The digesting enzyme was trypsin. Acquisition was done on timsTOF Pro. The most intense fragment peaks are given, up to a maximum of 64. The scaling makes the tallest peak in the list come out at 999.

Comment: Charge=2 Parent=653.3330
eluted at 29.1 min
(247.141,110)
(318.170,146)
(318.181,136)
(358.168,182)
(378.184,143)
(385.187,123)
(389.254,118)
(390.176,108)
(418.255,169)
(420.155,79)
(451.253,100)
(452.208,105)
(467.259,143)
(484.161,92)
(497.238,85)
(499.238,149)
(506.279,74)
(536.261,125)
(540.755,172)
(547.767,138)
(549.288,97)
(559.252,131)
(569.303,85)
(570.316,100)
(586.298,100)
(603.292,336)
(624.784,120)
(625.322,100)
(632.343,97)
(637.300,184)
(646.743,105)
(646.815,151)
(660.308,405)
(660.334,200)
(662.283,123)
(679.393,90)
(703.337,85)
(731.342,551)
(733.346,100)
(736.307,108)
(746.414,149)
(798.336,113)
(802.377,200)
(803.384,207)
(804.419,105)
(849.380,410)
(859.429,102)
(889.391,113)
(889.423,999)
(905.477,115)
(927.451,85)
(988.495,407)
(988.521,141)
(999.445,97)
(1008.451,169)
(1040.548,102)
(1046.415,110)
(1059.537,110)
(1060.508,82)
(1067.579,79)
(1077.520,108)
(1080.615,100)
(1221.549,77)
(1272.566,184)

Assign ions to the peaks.
247.141 -> b2+; 318.181 -> b3+; 603.292 -> y5+; 660.308 -> y6+; 731.342 -> y7+; 802.377 -> y8+; 803.384 -> y8+ isotope; 889.423 -> y9+; 988.495 -> y10+; 1059.537 -> y11+

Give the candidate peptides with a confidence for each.
- FVAVSAAGMAPER: 99%

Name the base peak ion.
The annotation at m/z 889.423 is y9+, which stands for the last 9 residues (SAAGMAPER), charge 1+.

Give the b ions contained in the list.
b2 and b3.

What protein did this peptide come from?
Nitrogen assimilation regulatory protein ntrX (ntrX, A0A0H3C963), residues 194 to 206.